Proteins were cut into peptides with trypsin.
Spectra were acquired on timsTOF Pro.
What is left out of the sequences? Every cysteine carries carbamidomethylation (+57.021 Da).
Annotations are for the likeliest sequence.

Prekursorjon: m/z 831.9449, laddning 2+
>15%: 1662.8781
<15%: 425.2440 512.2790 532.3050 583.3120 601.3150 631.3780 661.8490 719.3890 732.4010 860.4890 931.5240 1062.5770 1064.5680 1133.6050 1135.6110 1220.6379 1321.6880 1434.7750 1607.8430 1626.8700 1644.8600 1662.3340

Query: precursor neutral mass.
1661.875 Da; that is (m/z − 1.00728) times 2.

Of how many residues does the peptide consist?
Residue count: 16.

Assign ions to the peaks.
| m/z | ion |
|---|---|
| 1662.8781 | parent |
| 1434.7750 | y14 |
| 931.5240 | y9 |
| 1321.6880 | y13 |
| 1220.6379 | y12 |
| 1062.5770 | y10 |
| 860.4890 | y8 |
| 1133.6050 | y11 |
| 512.2790 | b5-H2O |
| 601.3150 | b6 |
| 532.3050 | y5 |
| 425.2440 | b4-H2O |
| 583.3120 | b6-H2O |
| 631.3780 | y6 |

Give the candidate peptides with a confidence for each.
  EVITSAMAQTVAEGKK (prob. 0.99)

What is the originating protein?
Bacterial Pleckstrin homology domain-containing protein (AM587_10009334, A0A0W8BVI7), residues 186 to 201; the same sequence is also encoded elsewhere (other genes: 3).

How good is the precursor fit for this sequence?
Calculated m/z 831.9402 implies an error of +5.7 ppm.